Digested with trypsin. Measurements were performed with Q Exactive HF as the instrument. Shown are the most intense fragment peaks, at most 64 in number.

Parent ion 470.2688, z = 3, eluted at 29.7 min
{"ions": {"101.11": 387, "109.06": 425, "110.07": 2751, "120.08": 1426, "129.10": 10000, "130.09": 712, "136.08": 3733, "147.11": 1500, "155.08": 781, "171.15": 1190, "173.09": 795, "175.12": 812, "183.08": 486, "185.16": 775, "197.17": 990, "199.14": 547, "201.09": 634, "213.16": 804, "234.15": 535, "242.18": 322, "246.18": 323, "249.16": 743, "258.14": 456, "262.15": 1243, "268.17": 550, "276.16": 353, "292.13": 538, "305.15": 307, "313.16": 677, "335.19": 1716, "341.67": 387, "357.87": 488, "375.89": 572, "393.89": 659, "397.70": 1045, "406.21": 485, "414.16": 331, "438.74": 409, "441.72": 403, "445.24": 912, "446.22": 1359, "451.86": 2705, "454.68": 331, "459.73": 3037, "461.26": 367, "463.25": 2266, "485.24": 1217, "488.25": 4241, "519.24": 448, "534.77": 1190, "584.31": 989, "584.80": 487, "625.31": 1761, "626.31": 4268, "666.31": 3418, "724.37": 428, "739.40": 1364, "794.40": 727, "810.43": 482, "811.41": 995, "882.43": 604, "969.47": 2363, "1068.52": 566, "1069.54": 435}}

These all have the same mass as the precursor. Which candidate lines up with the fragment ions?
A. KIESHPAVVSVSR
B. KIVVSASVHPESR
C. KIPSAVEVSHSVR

B; KIVVSASVHPESR. Per candidate, the matched b and y ions number 4 for A, 15 for B and 4 for C.

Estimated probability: 0.99
Labelled peaks: 101.11 (a1), 110.07 (imm H), 175.12 (y1), 242.18 (b2), 258.14 (int(VSA)), 262.15 (y2), 313.16 (y5++), 406.21 (y7++), 441.72 (y8++), 485.24 (y9++), 488.25 (y4), 534.77 (y10++), 584.31 (y11++), 625.31 (y5), 724.37 (y6), 811.41 (y7), 882.43 (y8), 969.47 (y9)
Another precursor seems to contribute: EALYQTSK (2+), giving 147.11 (y1), 201.09 (b2), 234.15 (y2), 335.19 (y3), 463.25 (y4), 626.31 (y5), 739.40 (y6), 810.43 (y7)